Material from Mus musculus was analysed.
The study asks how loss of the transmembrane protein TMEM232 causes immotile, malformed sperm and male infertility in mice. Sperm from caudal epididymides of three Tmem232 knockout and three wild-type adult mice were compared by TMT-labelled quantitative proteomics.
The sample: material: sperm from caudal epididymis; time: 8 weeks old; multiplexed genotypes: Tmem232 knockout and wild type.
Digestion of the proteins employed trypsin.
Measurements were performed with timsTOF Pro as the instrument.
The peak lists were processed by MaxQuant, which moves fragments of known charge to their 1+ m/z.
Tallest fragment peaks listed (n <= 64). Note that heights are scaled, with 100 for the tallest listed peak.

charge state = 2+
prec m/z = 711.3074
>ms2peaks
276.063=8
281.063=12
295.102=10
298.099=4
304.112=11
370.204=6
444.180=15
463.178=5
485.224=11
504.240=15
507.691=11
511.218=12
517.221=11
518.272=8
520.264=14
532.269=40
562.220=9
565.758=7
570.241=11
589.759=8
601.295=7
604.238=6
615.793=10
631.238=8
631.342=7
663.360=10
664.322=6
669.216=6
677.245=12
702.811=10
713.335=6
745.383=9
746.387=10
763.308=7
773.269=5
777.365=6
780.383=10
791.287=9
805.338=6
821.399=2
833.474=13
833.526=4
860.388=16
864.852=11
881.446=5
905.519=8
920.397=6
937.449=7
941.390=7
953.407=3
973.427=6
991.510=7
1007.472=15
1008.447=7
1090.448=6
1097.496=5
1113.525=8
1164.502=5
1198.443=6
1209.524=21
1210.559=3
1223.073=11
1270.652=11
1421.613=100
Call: PDSDFDGGVYHGR (99%)
Modifications: none
Chemical formula: C61H84N18O22
Theoretical neutral mass: 1420.6008 Da
Matched intensity: 39%
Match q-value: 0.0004
Protein match: Ubiquitin-conjugating enzyme E2 J1 (Ube2j1, Q9JJZ4)
Location: 49-61
Taxon: Mus musculus
Measured neutral mass: 1420.600 Da
Peptide ends: one end was not made by the enzyme
Fragment matches: 504.24 is y9++, 532.27 is y4, 562.22 is b5, 631.34 is y5, 677.25 is b6, 745.38 is y7, 773.27 is b8-H2O, 791.29 is b8, 860.39 is y8, 1007.47 is y9, 1209.52 is y11, 1421.61 is prec